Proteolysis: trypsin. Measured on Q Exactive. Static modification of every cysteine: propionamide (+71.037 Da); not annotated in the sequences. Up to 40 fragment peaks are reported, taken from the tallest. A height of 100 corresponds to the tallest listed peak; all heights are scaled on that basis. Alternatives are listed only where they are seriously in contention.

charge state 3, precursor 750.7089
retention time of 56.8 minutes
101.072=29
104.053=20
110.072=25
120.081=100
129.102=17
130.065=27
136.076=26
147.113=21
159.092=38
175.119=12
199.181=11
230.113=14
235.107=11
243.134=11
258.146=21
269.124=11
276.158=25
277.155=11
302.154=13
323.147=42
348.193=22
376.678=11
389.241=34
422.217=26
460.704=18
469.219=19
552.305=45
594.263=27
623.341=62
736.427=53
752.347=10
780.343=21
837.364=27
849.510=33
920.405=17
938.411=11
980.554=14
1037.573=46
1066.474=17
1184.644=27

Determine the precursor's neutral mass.
2249.105 Da [(m/z − 1.00728) × 3].

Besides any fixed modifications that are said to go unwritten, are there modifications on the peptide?
No reportable modification.

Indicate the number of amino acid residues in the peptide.
It contains 20 residues.

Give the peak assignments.
101.072 Imm-Q
104.053 Imm-M
110.072 Imm-H
120.081 Imm-F
129.102 y1-H2O
136.076 Imm-Y
147.113 y1
159.092 Imm-W
230.113 int. TQ
235.107 int. AY
243.134 int. LE
258.146 y2-H2O
276.158 y2
277.155 int. YL
302.154 int. GML
323.147 b3
348.193 int. IAY
389.241 y3
422.217 b4
460.704 b9-H2O++
552.305 y4
594.263 b6
623.341 y5
736.427 y6
752.347 a7
780.343 b7
837.364 b8
849.510 y7
920.405 b9-H2O
938.411 b9
980.554 y8
1037.573 y9
1066.474 b10
1184.644 y10

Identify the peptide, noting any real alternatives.
ANHVGDWGTQFGMLIAYLEK 0.99

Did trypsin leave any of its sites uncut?
No.

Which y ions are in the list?
y1, y2, y3, y4, y5, y6, y7, y8, y9 and y10.